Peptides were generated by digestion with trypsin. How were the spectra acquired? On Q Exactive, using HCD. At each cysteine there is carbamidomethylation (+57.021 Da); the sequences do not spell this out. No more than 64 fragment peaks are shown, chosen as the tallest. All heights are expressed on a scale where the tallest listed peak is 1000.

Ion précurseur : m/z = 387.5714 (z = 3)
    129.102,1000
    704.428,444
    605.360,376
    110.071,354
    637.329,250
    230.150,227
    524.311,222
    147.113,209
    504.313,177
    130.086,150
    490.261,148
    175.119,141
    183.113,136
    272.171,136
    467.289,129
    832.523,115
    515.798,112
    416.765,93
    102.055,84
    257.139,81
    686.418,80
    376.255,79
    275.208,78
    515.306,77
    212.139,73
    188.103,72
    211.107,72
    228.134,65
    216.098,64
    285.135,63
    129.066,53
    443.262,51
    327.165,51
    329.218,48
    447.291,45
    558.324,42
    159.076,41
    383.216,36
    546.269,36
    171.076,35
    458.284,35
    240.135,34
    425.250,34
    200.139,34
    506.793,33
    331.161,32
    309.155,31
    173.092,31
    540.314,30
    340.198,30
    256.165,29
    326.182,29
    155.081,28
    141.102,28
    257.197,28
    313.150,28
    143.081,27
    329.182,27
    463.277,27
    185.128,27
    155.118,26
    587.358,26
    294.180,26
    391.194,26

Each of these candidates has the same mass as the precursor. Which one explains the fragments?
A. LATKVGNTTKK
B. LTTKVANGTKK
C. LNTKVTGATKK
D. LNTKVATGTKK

C. b and y ion matches: 5 for A, 4 for B, 13 for C and 11 for D.

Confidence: near certain
Explained peaks: int GA (129.066), y1-H2O (129.102), y1-NH3 (130.086), y1 (147.113), int AT-H2O (155.081), int TG (159.076), int AT (173.092), int NT-CO (188.103), a2 (200.139), b2-NH3 (211.107), int TK-H2O (212.139), int NT (216.098), b2 (228.134), int TK (230.150), y2-H2O (257.197), y2 (275.208), y6-H2O++ (294.180), b3 (329.182), int TKV (329.218), int TGAT (331.161), y3 (376.255), y8++ (416.765), int NTKV (443.262), y4 (447.291), y9-H2O++ (458.284), y9++ (467.289), y5 (504.313), y10-H2O++ (515.306), y10-NH3++ (515.798), y10++ (524.311), y6 (605.360), y7-H2O (686.418), y7 (704.428), y8 (832.523)